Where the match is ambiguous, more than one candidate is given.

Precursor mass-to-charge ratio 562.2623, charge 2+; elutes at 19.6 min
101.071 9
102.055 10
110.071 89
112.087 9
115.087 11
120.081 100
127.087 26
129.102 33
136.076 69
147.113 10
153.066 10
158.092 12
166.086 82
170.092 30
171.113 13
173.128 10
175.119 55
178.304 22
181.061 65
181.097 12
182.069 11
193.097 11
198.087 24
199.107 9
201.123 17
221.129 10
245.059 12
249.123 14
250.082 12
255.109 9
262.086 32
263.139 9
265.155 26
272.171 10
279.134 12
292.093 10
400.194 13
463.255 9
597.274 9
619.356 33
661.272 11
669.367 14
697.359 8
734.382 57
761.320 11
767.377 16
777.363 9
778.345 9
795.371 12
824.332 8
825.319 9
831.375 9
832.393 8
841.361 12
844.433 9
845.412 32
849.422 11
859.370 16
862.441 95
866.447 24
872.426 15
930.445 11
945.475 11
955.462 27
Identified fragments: 101.071 (Imm-Q), 112.087 (Imm-R-NH3), 120.081 (Imm-F), 166.086 (y1), 198.087 (b2-CH4SO), 245.059 (b2-NH3), 262.086 (b2), 265.155 (y2), 400.194 (QDR internal), 463.255 (y4), 597.274 (b5-CH4SO), 619.356 (y5), 661.272 (b5), 734.382 (y6), 795.371 (b7-CH4SO), 831.375 (a7), 841.361 (b7-H2O), 844.433 (y7-H2O), 845.412 (y7-NH3), 859.370 (b7), 862.441 (y7), 945.475 (y8-CH4SO)
Peptide call: NM[+15.9949]QDRPTVF, very high
Calculated monoisotopic mass: 1122.5128 Da
Bonds covered: 6 of 8
Protein match: 4-hydroxyphenylpyruvate dioxygenase (O3P69_012295, A0AAW0TD98)
Protein's organism: Scylla paramamosain
Cleavage: one end was not made by the enzyme

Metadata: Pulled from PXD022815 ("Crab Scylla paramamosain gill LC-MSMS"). The biological source of the sample is Scylla paramamosain. Cleaved with trypsin. Fragmentation was carried out by HCD, with Orbitrap Fusion Lumos as the instrument.